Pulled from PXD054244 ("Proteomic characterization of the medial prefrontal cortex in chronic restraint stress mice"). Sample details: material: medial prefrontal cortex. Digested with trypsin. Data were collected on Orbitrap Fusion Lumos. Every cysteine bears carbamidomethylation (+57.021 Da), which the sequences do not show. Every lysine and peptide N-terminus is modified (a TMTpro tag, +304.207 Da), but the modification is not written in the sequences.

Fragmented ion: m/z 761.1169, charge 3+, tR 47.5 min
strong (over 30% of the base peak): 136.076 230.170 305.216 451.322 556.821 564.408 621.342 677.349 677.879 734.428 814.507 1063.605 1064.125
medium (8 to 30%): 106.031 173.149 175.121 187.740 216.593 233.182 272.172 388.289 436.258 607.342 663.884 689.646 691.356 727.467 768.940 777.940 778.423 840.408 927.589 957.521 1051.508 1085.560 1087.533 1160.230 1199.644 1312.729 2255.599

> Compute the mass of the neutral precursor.
From (m/z − 1.00728) × 3 we get 2280.329 Da.

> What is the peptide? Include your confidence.
MEKDELLSYIK (99%)

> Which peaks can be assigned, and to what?
y1 451.322; y2 564.408; y3 727.467; y4 814.507; y5 927.589; b1 436.258; b4++ 556.821; b5++ 621.342; b6++ 677.879; b7++ 734.428; b8++ 777.940; b8-H2O++ 768.940; Y immonium 136.076; cleaved tag 305.216

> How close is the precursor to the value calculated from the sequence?
Calculation gives m/z 761.1146, hence an error of +3.0 ppm.